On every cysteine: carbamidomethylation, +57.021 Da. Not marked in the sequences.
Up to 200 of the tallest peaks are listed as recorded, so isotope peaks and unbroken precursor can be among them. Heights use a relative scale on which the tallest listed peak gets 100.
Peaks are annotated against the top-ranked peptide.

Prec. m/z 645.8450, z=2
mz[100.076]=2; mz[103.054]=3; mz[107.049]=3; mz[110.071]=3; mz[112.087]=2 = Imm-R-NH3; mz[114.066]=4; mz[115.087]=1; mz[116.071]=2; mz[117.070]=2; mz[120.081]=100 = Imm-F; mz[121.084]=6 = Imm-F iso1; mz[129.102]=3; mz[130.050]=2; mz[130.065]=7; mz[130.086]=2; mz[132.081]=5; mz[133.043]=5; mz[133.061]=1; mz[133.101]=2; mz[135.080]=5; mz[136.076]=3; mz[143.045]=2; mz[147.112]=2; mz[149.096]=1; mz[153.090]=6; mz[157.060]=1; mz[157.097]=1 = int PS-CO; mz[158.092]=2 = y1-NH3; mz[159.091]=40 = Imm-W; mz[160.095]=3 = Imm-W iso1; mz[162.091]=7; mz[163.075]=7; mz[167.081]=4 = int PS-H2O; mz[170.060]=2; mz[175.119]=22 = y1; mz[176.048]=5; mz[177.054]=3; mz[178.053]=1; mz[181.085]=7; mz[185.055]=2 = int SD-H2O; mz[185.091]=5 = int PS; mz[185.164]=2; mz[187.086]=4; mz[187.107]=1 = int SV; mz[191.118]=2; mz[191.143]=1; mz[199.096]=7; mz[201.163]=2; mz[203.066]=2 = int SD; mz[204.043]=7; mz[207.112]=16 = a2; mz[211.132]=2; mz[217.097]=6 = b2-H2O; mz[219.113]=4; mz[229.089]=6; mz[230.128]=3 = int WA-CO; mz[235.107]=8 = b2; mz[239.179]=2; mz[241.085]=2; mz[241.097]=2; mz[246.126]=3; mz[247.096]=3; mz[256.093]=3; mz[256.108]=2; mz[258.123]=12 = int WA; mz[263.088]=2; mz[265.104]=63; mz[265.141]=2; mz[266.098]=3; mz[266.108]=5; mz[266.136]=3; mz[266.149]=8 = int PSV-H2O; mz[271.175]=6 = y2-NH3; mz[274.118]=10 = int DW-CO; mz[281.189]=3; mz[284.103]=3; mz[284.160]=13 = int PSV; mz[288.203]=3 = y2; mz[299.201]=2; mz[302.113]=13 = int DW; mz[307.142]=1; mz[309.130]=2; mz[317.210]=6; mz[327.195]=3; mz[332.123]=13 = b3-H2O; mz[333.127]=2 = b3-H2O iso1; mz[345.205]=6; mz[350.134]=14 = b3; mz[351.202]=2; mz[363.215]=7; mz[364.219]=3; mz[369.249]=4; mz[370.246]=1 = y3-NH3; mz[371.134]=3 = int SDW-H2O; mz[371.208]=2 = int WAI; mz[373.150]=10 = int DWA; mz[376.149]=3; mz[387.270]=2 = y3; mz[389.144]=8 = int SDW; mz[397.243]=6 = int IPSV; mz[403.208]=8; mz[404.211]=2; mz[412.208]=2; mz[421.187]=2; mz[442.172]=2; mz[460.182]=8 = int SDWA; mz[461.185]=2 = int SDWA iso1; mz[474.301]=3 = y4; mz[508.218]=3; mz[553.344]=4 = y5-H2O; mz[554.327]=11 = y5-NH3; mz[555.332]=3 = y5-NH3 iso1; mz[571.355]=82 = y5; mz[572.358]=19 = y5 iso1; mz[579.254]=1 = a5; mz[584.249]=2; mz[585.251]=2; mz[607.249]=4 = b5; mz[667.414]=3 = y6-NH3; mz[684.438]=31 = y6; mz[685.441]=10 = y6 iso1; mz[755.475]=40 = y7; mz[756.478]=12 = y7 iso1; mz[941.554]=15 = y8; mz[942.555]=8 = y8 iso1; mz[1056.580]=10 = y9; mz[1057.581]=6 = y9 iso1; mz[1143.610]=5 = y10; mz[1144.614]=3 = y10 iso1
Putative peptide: FSDWAIPSVIR
Probability correct: 99%
Other possibilities: -
PTMs: none; Monoisotopic mass: 1289.6768 Da; Error: -1.1 ppm; Explained intensity: 68%; Bonds covered: 10 of 10; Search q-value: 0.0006; Protein: Pro-epidermal growth factor (Egf, P07522); Protein positions: 701-711; Organism: Rattus norvegicus; Measured neutral mass: 1289.675 Da; Specificity: one end was not made by the enzyme; Order taken from the database: none

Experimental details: Sample organism: Rattus norvegicus. Sample conditions: method: nanoLC-MS/MS, data-dependent acquisition, label-free. Protease used: trypsin.